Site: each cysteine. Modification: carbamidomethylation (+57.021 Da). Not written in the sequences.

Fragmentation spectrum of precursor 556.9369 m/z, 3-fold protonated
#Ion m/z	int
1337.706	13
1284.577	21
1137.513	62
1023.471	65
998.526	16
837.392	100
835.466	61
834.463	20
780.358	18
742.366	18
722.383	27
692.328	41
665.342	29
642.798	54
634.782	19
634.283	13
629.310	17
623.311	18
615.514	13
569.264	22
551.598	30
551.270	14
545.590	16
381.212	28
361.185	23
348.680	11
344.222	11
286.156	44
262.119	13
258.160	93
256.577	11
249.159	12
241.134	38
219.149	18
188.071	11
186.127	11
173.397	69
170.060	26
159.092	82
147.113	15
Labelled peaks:
y1 +K	147.113
y3 +SF	381.212
y5 +FH	665.342
y7 +GD	837.392
y8 +W	1023.471
y9 +N	1137.513
y9++	569.264
y10 +F	1284.577
y10++	642.798
y11++ +V	692.328
b2 +WV	286.156
y10-NH3++	634.283
b5-NH3	629.310
a2	258.160
FN internal	262.119
VFN internal	361.185
immonium W	159.092
y10-NH3++ M+1	634.782
Top hit: WVVFNWGDFHSFK (99%)
Calculated monoisotopic mass: 1667.7885 Da
Precursor error: +0.2 ppm
Matched intensity: 61%
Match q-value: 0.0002
Protein: LysM domain protein (FEAC_27610, A0A0D8FQV6)
Residues: 104-116
Organism: Ferrimicrobium acidiphilum
Precursor neutral mass: 1667.789 Da
Residues the ladder does not order: W1-V2, G7-D8, F9-H10, S11-F12

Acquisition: Material from Ferrimicrobium acidiphilum DSM 19497 was analysed. Sample conditions: run type: fraction series; strain: DSM 19497; material: cells; fraction: basic reverse phase fraction 07. enzyme=trypsin. Peptides were fragmented with HCD and the spectra were recorded on Orbitrap Fusion.